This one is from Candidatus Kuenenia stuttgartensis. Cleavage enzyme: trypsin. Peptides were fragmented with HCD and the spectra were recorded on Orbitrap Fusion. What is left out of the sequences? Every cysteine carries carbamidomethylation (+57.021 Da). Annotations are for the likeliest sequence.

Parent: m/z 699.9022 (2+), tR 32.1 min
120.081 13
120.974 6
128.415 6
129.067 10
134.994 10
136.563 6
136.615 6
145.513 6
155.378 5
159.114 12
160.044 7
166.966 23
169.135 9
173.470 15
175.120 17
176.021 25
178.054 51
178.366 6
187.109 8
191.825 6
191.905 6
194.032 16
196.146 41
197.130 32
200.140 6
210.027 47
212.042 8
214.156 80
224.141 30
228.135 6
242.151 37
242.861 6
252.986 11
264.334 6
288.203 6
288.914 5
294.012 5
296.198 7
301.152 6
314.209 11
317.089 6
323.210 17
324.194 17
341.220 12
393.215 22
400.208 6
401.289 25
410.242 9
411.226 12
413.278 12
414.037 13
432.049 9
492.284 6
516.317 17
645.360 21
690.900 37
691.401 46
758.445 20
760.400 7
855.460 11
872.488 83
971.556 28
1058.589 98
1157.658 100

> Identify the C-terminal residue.
Arginine (R).

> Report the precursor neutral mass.
1397.790 Da. Working: subtract the proton mass 1.00728 from the m/z, then multiply by 2.

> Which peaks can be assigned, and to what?
175.120 → y1+ +R
288.203 → y2+ +L
401.289 → y3+ +L
516.317 → y4+ +D
645.360 → y5+ +E
758.445 → y6+ +L
872.488 → y7+ +N
971.556 → y8+ +V
1058.589 → y9+ +S
1157.658 → y10+ +V
242.151 → b2+ +QI
341.220 → b3+ +V
855.460 → y7-NH3+
224.141 → b2-H2O+
323.210 → b3-H2O+
324.194 → b3-NH3+
410.242 → b4-H2O+
411.226 → b4-NH3+
214.156 → a2+
690.900 → prec-H2O++
159.114 → int. VS-CO
187.109 → int. VS
200.140 → int. NL-CO
228.135 → int. NL
301.152 → int. SVN
691.401 → prec-H2O++ isotope

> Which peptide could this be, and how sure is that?
QIVSVNLEDLLR
Estimated confidence: 99%

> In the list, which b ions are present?
b2 and b3.

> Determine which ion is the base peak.
It is y10+ at m/z 1157.658: the last 10 residues (VSVNLEDLLR), charge 1+.

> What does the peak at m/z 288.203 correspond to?
m/z 288.203 is identified as y2+, representing the last 2 residues (LR), charge 1+.